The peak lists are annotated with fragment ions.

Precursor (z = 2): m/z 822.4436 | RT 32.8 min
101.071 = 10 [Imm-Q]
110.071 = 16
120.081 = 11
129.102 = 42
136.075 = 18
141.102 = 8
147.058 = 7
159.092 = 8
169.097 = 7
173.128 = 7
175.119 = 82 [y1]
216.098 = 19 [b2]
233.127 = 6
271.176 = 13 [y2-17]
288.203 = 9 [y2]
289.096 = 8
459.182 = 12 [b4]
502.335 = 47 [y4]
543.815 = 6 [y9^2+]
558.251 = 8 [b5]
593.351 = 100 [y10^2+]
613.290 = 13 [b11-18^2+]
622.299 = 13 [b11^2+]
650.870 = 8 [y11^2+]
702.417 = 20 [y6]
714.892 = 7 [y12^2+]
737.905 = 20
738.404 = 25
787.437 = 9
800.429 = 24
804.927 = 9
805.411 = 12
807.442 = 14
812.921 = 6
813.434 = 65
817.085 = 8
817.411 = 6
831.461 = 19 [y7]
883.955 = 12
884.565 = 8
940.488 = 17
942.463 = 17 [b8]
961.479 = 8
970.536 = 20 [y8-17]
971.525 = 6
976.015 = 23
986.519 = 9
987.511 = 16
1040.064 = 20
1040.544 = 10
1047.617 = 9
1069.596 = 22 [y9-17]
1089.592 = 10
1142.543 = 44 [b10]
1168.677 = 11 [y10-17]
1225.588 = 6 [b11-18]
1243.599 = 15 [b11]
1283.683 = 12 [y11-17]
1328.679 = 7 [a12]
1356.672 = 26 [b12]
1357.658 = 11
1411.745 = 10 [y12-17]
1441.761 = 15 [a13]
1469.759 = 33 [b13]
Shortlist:
* SQQDVVREAETLIR - 0.99
Elemental formula: C68H118N22O25 | Monoisotopic mass: 1642.8638 Da | Precursor mass error: +5.3 ppm | Share of listed intensity explained: 56% | Backbone bonds with an ion: 10 of 13 | Protein match: Ribosomal protein uS12 methylthiotransferase RimO (rimO, B2ULZ9) | Location: 182-195 | Taxon: Akkermansia muciniphila | Neutral mass: 1642.873 Da | Residues whose order the peaks leave open: S1-Q2, V6-R7, A9-E10

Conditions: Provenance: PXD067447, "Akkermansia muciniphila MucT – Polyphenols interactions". The sample was obtained from Akkermansia muciniphila ATCC BAA-835. Proteolysis was carried out with trypsin. These are HCD spectra acquired on Orbitrap Exploris 480.